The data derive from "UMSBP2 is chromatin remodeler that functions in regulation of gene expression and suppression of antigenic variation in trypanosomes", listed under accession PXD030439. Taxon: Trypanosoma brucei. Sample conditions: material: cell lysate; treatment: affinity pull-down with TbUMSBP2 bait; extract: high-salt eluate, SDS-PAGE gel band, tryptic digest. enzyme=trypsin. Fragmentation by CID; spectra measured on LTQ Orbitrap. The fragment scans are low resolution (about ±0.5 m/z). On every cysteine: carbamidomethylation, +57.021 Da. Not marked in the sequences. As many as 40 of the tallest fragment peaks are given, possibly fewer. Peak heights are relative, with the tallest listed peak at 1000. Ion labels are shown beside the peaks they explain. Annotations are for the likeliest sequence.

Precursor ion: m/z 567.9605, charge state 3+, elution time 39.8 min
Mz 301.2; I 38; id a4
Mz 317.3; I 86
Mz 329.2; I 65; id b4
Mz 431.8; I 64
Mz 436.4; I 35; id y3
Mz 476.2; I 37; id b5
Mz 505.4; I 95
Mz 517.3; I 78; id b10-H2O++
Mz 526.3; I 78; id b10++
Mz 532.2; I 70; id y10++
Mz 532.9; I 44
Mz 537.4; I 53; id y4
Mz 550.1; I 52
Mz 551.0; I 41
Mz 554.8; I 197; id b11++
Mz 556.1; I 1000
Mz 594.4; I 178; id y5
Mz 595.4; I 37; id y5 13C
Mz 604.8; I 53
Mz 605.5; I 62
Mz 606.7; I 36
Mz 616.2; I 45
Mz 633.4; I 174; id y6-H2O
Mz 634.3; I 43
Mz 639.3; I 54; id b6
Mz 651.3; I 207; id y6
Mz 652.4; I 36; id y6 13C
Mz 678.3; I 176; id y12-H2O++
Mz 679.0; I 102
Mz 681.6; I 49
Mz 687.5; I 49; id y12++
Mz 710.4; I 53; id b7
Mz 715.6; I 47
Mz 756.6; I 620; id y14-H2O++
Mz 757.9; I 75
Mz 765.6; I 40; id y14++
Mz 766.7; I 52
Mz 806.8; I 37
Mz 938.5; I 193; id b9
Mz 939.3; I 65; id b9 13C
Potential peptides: {"ATGVFYALDLGGTNFR": "very high"}
Chemical formula: C78H116N20O23
Precursor error: +4.4 ppm
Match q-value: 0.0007
Measured neutral mass: 1700.860 Da
Residues whose order the peaks leave open: A1-T2, G3-V4, L8-D9, N14-R16